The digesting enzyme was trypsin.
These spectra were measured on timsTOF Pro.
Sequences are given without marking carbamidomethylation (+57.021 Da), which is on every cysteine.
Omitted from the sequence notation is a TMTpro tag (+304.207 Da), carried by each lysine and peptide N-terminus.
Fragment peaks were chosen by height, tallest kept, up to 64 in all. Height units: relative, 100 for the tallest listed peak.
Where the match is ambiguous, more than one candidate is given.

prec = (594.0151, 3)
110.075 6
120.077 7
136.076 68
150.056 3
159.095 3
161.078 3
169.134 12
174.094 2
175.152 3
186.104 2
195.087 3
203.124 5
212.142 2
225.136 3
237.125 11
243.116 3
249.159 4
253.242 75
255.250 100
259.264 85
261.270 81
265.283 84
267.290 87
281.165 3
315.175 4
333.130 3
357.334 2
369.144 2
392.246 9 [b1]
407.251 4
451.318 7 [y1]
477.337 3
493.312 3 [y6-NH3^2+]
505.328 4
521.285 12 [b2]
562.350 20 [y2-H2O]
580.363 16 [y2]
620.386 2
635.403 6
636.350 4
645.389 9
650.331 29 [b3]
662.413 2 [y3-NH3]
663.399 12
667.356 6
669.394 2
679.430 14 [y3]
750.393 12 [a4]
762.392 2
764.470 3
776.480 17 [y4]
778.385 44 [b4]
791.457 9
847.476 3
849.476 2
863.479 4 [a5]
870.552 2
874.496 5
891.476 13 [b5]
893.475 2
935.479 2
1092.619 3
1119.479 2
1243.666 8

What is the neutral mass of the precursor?
Multiplying (m/z − 1.00728) by 3 gives a neutral mass of 1779.023 Da.

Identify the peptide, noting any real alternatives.
SEEQLLPVEK (prob. 99%)

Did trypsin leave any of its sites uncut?
The peptide contains none.

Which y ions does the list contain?
y1, y2, y3 and y4.

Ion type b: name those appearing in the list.
b1, b2, b3, b4 and b5.

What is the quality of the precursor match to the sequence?
The calculated m/z equals 594.0164; accordingly, the error equals -2.3 ppm.